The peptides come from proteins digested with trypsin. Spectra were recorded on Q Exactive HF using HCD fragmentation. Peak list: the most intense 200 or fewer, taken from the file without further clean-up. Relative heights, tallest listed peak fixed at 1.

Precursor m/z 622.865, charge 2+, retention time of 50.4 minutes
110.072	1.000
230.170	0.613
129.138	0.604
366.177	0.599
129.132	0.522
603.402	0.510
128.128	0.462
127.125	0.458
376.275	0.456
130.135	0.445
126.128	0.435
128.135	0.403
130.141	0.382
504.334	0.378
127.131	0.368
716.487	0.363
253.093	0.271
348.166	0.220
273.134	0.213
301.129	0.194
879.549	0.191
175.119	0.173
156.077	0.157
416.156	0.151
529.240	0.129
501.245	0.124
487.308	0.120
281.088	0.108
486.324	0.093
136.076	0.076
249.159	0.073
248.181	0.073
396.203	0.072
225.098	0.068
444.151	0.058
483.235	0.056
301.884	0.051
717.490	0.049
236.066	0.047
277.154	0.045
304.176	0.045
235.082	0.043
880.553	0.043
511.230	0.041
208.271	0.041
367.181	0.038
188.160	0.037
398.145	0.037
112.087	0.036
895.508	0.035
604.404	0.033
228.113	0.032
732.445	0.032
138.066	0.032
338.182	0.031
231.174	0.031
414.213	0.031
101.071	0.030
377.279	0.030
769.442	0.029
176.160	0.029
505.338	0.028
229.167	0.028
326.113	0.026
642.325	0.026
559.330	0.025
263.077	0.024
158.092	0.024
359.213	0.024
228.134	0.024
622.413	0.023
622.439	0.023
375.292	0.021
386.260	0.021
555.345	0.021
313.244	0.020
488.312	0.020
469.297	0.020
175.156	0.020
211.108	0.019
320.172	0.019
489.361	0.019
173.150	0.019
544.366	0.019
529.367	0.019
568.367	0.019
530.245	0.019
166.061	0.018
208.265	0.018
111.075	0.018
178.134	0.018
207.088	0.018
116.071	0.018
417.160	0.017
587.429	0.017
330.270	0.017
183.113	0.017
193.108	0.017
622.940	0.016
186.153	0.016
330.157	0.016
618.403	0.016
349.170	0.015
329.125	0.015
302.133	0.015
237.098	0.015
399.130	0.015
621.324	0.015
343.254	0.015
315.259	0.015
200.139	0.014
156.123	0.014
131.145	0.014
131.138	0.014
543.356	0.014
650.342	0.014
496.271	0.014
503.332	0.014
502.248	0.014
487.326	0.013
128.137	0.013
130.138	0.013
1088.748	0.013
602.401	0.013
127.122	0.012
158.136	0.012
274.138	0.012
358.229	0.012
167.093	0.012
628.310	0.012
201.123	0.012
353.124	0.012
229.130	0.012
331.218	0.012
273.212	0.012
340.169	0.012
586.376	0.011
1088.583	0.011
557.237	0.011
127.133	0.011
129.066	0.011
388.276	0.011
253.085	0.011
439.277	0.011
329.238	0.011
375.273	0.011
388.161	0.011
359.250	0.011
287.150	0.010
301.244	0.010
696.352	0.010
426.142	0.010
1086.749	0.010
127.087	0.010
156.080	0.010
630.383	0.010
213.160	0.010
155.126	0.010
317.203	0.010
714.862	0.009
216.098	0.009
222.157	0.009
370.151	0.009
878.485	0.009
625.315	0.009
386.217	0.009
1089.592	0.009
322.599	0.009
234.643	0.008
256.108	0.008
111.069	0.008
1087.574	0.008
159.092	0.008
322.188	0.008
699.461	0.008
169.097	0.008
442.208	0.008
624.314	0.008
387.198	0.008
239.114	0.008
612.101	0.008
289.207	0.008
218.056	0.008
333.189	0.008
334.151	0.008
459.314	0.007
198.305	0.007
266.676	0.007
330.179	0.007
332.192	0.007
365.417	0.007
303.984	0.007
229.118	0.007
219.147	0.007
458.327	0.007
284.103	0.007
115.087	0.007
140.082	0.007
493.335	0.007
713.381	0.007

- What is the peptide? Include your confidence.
  * IDHYIVQK[TMT6plex] (near certain, 98%)

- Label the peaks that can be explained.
    376.275 y1
  504.334 y2
  603.402 y3
  716.487 y4
  879.549 y5
  366.177 b3
  529.240 b4
  642.325 b5
  359.250 y1-NH3
  486.324 y2-H2O
  487.308 y2-NH3
  586.376 y3-NH3
  699.461 y4-NH3
  211.108 b2-H2O
  348.166 b3-H2O
  511.230 b4-H2O
  201.123 a2
  338.182 a3
  501.245 a4
  200.139 internal VQ-CO
  213.160 internal IV
  225.098 internal DH-CO
  228.134 internal VQ
  249.159 internal YI-CO
  253.093 internal DH
  273.134 internal HY-CO
  277.154 internal YI
  301.129 internal HY
  414.213 internal HYI
  416.156 internal DHY
  101.071 Imm-Q
  110.072 Imm-H
  136.076 Imm-Y
  230.170 whole tag
  126.128 reporter ion
  127.122 reporter ion
  127.125 reporter ion
  127.131 reporter ion
  127.133 reporter ion
  128.128 reporter ion
  128.135 reporter ion
  128.137 reporter ion
  129.132 reporter ion
  129.138 reporter ion
  130.135 reporter ion
  130.138 reporter ion
  130.141 reporter ion
  131.138 reporter ion
  131.145 reporter ion
  111.075 Imm-H iso1
  231.174 whole tag iso1
  274.138 internal HY-CO iso1
  302.133 internal HY iso1
  349.170 b3-H2O iso1
  367.181 b3 iso1
  377.279 y1 iso1
  417.160 internal DHY iso1
  487.326 y2-H2O iso1
  488.312 y2-NH3 iso1
  502.248 a4 iso1
  505.338 y2 iso1
  530.245 b4 iso1
  604.404 y3 iso1
  717.490 y4 iso1
  880.553 y5 iso1

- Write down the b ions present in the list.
  b3, b4 and b5.

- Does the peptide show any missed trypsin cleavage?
  No, none.

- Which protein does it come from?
  Titin (Ttn, A2ASS6), residues 23376 to 23383.